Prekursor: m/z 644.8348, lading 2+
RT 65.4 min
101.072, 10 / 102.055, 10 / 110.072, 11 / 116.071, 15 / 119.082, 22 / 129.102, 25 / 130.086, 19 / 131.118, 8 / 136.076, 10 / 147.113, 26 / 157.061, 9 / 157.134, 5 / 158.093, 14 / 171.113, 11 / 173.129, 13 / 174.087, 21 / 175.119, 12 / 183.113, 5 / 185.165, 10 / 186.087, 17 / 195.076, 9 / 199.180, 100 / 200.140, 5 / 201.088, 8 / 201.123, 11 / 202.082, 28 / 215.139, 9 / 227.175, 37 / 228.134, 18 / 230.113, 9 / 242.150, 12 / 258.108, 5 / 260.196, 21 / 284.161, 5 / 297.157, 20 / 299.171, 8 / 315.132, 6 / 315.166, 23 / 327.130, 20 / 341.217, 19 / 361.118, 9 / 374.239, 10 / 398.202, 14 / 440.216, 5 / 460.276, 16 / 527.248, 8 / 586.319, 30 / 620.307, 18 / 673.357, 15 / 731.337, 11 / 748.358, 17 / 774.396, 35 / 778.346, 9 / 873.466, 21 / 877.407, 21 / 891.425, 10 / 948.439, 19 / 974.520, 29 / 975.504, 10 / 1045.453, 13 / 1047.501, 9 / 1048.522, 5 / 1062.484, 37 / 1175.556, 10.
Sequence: ILNAEQC(+57.02)AELK, 99%
Modified residues: carbamidomethylation on C7
Chemical formula: C54H93N15O19S
Explained intensity: 43%
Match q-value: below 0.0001
Precursor neutral mass: 1287.655 Da
Fragment annotation: {"101.072": "imm Q", "102.055": "imm E", "129.102": "y1-H2O", "130.086": "y1-NH3", "147.113": "y1", "199.180": "a2", "227.175": "b2", "260.196": "y2", "299.171": "int. LNA", "315.132": "int. NAE", "341.217": "b3", "361.118": "int. C(+57.02)AE", "460.276": "y4", "620.307": "y5", "731.337": "y6-NH3", "748.358": "y6", "877.407": "y7", "948.439": "y8", "1045.453": "y9-NH3", "1062.484": "y9"}

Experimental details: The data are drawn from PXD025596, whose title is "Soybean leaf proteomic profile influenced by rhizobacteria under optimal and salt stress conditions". Organism of origin: Glycine max. The sample: material: leaf; setting: growth chamber, vermiculite; time: 28 days after planting. Proteins were subjected to digestion with trypsin. Acquisition instrument: Q Exactive HF.